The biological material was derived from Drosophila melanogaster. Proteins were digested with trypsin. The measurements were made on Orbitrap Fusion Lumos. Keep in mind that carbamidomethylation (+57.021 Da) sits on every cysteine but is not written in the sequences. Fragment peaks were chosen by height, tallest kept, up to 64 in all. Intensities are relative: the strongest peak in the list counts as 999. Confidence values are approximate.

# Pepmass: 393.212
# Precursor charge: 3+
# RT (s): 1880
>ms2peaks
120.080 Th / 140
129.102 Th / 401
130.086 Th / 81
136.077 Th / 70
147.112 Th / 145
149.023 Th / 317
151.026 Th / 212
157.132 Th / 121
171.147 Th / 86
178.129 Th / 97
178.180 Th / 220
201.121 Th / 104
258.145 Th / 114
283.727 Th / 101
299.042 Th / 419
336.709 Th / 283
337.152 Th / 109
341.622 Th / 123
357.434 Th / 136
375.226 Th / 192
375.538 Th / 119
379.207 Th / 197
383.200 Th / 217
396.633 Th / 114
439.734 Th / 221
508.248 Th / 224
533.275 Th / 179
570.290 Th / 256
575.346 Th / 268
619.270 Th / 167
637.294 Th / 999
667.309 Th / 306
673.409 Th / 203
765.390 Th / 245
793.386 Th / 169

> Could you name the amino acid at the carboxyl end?
Arginine (R)

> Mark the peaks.
637.294 y5+, 765.390 y6+, 508.248 y4+, 439.734 y7++, 383.200 y6++, 379.207 y3+, 120.080 immonium F, 157.132 a2+

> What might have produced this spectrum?
IADLKEEFGR
How sure: confident, 99%
Alternatives: none